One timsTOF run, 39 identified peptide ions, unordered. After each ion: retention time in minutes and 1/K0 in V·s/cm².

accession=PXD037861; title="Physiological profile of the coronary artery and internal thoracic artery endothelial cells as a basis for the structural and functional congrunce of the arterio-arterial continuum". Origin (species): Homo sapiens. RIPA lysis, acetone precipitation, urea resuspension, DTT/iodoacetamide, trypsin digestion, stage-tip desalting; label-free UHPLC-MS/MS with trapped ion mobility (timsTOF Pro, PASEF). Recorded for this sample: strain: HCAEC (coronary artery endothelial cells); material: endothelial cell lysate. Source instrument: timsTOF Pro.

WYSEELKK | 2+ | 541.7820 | 12.6 min | 0.909
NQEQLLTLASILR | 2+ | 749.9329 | 39.8 min | 1.102
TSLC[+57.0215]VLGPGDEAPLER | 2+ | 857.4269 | 26.4 min | 1.109
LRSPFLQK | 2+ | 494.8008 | 15.1 min | 0.873
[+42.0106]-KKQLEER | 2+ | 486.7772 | 7.5 min | 0.869
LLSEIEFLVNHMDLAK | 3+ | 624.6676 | 44.0 min | 0.937
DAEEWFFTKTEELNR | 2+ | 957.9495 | 32.3 min | 1.181
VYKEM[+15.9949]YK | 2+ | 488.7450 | 7.0 min | 0.856
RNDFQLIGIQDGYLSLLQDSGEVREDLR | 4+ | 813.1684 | 41.3 min | 1.057
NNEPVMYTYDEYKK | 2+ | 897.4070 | 18.0 min | 1.129
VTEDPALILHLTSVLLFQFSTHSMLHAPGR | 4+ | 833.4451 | 47.1 min | 1.075
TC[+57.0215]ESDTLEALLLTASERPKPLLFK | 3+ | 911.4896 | 41.3 min | 1.126
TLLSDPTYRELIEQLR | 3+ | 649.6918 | 36.0 min | 0.923
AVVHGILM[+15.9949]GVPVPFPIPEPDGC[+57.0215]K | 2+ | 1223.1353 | 38.4 min | 1.275
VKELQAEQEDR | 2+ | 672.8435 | 8.0 min | 0.970
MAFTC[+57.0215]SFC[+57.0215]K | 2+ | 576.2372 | 20.4 min | 0.897
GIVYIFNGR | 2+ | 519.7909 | 25.6 min | 0.871
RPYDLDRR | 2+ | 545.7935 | 8.2 min | 0.890
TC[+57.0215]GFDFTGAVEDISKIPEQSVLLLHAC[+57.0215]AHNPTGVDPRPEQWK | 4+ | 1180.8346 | 43.0 min | 1.265
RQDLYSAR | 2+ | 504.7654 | 8.3 min | 0.869
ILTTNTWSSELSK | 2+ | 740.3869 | 23.9 min | 1.038
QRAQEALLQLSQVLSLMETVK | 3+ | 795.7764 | 46.8 min | 1.059
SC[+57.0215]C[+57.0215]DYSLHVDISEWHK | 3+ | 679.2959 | 25.0 min | 0.946
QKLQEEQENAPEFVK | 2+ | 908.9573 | 15.4 min | 1.152
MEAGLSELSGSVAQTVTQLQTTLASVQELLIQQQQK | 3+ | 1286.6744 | 47.6 min | 1.272
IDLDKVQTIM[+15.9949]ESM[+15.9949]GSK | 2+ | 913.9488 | 26.0 min | 1.138
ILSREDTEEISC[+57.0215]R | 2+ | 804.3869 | 13.1 min | 1.086
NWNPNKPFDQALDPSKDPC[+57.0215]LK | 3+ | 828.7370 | 24.9 min | 1.094
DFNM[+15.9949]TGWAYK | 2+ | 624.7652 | 15.2 min | 0.950
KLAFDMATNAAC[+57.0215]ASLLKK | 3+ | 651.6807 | 26.1 min | 0.945
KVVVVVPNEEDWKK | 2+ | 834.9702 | 19.0 min | 1.107
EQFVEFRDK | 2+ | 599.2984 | 15.6 min | 0.948
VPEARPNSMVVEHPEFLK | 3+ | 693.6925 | 21.6 min | 0.973
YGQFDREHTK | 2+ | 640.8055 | 7.5 min | 0.952
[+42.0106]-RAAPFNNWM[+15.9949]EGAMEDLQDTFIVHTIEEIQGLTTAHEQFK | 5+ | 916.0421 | 46.5 min | 1.125
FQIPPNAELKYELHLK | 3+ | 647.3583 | 28.6 min | 0.997
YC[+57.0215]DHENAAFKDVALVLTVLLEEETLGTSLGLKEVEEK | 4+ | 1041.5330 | 47.1 min | 1.247
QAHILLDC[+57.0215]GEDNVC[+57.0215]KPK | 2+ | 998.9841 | 15.4 min | 1.265
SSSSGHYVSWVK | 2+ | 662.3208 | 14.7 min | 1.004